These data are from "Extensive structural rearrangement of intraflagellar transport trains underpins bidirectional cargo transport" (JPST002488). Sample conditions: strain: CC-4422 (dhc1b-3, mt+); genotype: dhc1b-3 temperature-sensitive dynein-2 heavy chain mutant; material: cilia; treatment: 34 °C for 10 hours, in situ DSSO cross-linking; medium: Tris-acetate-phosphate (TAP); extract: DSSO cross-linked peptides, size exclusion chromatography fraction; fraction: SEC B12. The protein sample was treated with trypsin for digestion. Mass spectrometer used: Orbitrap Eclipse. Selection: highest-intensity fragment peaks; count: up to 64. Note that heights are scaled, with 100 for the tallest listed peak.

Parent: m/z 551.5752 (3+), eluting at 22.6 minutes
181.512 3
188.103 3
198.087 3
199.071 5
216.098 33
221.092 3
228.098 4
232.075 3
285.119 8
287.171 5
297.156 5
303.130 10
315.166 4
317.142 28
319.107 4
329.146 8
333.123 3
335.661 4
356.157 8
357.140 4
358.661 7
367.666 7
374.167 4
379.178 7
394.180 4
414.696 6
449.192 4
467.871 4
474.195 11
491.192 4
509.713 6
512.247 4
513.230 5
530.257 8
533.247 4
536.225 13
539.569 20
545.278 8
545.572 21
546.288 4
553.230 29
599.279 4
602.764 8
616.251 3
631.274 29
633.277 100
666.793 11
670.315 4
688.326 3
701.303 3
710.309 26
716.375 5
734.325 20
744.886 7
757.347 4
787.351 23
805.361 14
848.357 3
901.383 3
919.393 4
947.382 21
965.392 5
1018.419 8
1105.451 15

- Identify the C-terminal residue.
  Arginine, written R.

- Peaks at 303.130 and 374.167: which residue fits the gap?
  It works out to 71.037, which fits alanine (A) (residue mass 71.037).

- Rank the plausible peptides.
  TNSAGVSAC(+57.02)ATPSNC(+57.02)R, probability 0.99

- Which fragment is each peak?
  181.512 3 ?
188.103 3 a(2)
198.087 3 b(2)-H2O
199.071 5 b(2)-NH3
216.098 33 b(2)
221.092 3 ?
228.098 4 ?
232.075 3 int(AC(+57.02))
285.119 8 b(3)-H2O
287.171 5 ?
297.156 5 ?
303.130 10 b(3)
315.166 4 int(SAGV)
317.142 28 y(5)^2+
319.107 4 int(SAC(+57.02))
329.146 8 ?
333.123 3 int(C(+57.02)AT)
335.661 4 ?
356.157 8 b(4)-H2O
357.140 4 b(4)-NH3
358.661 7 y(6)-H2O^2+
367.666 7 y(6)^2+
374.167 4 b(4)
379.178 7 ?
394.180 4 y(7)-H2O^2+
414.696 6 ?
449.192 4 y(3)
467.871 4 ?
474.195 11 y(8)-H2O^2+
491.192 4 ?
509.713 6 y(9)-H2O^2+
512.247 4 b(6)-H2O
513.230 5 b(6)-NH3
530.257 8 b(6)
533.247 4 ?
536.225 13 y(4)
539.569 20 ?
545.278 8 ?
545.572 21 precursor-H2O^3+
546.288 4 ?
553.230 29 y(10)-H2O^2+
599.279 4 b(7)-H2O
602.764 8 y(11)-H2O^2+
616.251 3 y(5)-NH3
631.274 29 y(12)-H2O^2+
633.277 100 y(5)
666.793 11 y(13)-H2O^2+
670.315 4 b(8)-H2O
688.326 3 b(8)
701.303 3 ?
710.309 26 y(14)-H2O^2+
716.375 5 ?
734.325 20 y(6)
744.886 7 ?
757.347 4 ?
787.351 23 y(7)-H2O
805.361 14 y(7)
848.357 3 b(9)
901.383 3 b(10)-H2O
919.393 4 b(10)
947.382 21 y(8)-H2O
965.392 5 y(8)
1018.419 8 y(9)-H2O
1105.451 15 y(10)-H2O

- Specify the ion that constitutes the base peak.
  The signal at m/z 633.277 corresponds to y(5), namely the last 5 residues (PSNCR), charge 1+.

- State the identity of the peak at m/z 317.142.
  Assignment for m/z 317.142: y(5)^2+, i.e. the last 5 residues (PSNCR), charge 2+.

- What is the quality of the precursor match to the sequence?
  The deviation from the calculated m/z of 551.5754 is -0.3 ppm.